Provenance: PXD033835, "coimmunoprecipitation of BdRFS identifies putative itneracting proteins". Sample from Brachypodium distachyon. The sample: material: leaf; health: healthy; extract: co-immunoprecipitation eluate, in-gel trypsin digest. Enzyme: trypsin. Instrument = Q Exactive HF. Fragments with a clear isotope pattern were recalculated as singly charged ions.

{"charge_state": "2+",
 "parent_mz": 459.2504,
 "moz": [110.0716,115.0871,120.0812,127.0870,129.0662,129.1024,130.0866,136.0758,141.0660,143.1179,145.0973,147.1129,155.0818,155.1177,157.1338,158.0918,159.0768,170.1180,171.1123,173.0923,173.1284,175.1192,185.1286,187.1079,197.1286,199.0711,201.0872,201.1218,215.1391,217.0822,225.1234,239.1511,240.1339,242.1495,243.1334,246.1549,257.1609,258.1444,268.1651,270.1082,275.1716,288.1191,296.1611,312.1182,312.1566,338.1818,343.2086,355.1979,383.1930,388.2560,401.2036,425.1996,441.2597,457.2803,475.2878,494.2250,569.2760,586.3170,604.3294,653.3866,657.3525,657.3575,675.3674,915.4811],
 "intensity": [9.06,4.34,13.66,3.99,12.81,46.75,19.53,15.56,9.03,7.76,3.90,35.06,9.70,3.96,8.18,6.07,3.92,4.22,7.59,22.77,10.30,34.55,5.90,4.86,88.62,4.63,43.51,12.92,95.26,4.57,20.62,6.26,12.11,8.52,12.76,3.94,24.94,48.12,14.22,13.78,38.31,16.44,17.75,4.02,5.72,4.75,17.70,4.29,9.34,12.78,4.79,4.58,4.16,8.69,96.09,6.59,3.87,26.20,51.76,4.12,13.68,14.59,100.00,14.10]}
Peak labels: 147.1129 y1, 275.1716 y2, 388.2560 y3, 475.2878 y4, 604.3294 y5, 675.3674 y6, 243.1334 b2, 129.1024 y1-H2O, 130.0866 y1-NH3, 257.1609 y2-H2O, 258.1444 y2-NH3, 457.2803 y4-H2O, 586.3170 y5-H2O, 657.3575 y6-H2O, 225.1234 b2-H2O, 296.1611 b3-H2O, 425.1996 b4-H2O, 215.1391 a2, 157.1338 int. LA-CO, 173.0923 int. AE-CO, 173.1284 int. SI-CO, 185.1286 int. LA, 199.0711 int. ES-H2O, 201.0872 int. AE, 201.1218 int. SI, 217.0822 int. ES, 242.1495 int. IQ, 270.1082 int. AES-H2O, 288.1191 int. AES, 401.2036 int. LAES
Call: ELAESIQK
Confidence: confident, 99%
Modified residues: none
Elemental formula: C39H68N10O15
Calculated mass: 916.4866 Da
Mass error: -0.3 ppm
Explained intensity: 69%
From protein: Malate dehydrogenase (LOC100841882, A0A0Q3GPP4)
Residues: 345-352
Organism: Brachypodium distachyon
Measured neutral mass: 916.486 Da
Order not fixed by the main ion series: E1-L2